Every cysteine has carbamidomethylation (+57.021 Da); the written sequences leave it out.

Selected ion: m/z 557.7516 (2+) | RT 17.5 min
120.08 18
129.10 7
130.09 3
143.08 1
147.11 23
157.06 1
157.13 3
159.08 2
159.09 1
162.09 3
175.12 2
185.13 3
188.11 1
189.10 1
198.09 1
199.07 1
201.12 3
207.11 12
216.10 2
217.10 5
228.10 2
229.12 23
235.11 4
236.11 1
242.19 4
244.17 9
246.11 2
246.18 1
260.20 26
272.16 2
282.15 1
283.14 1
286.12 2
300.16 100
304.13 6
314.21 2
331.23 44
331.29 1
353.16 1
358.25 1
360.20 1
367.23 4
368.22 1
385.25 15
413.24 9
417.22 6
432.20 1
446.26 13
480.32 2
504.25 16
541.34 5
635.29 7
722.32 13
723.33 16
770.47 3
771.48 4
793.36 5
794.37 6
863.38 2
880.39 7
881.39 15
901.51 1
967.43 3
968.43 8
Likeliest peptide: FSSASMSGGAGR (prob. 99%)
Formula: C44H71N15O17S
Calculated monoisotopic mass: 1113.4873 Da
Intensity explained: 22%
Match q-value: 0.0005
Protein: KRT4 protein (KRT4, A4IFP2)
Organism: Bos taurus
Cleavage: one end was not made by the enzyme
Peaks accounted for: immonium F 120.08, y6+ 504.25, y8+ 722.32, a2+ 207.11, y10+ 880.39, y7+ 635.29, y5+ 417.22, b3-H2O+ 304.13, b2-H2O+ 217.10, y9+ 793.36, b2+ 235.11, y11+ 967.43, y1+ 175.12, y10-NH3+ 863.38, y4+ 360.20

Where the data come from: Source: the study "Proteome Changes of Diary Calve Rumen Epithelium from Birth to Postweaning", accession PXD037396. This sample is of Bos taurus origin. Experimental condition: strain: Holstein; material: rumen epithelium. Proteolysis: trypsin. Spectra from Q Exactive HF, fragmentation method HCD.